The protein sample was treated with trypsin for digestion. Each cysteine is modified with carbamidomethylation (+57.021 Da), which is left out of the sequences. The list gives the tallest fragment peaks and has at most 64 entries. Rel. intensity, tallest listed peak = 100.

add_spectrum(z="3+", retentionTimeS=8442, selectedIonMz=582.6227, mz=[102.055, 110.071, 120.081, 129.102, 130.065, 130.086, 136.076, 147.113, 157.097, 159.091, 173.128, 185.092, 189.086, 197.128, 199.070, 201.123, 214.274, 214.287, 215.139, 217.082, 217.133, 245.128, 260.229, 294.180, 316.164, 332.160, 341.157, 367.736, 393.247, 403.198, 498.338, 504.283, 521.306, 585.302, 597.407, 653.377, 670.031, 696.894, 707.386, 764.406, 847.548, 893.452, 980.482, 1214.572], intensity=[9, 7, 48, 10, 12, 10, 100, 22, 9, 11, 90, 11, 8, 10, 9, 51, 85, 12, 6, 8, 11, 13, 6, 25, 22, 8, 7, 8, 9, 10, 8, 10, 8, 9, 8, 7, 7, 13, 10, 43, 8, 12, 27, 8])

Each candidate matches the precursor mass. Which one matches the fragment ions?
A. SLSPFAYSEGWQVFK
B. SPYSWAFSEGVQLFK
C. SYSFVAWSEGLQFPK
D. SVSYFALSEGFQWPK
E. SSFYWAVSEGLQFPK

Chosen: A (SLSPFAYSEGWQVFK). Matched b and y ions: 11 for A, 3 for B, 1 for C, 1 for D and 1 for E.

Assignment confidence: high
Interpreted peaks: 102.06 imm(E); 120.08 imm(F); 129.10 y1-H2O; 130.09 y1-NH3; 136.08 imm(Y); 147.11 y1; 157.10 SP-CO internal; 159.09 imm(W); 173.13 a2; 185.09 SP internal; 189.09 SE-CO internal; 197.13 y3++; 199.07 SE-H2O internal; 201.12 b2; 217.08 SE internal; 217.13 PF-CO internal; 245.13 PF internal; 294.18 y2; 316.16 PFA internal; 332.16 SPF internal; 393.25 y3; 403.20 SPFA internal; 504.28 y4-NH3; 521.31 y4; 585.30 b6-H2O; 707.39 y5; 764.41 y6; 893.45 y7; 980.48 y8; 1214.57 y10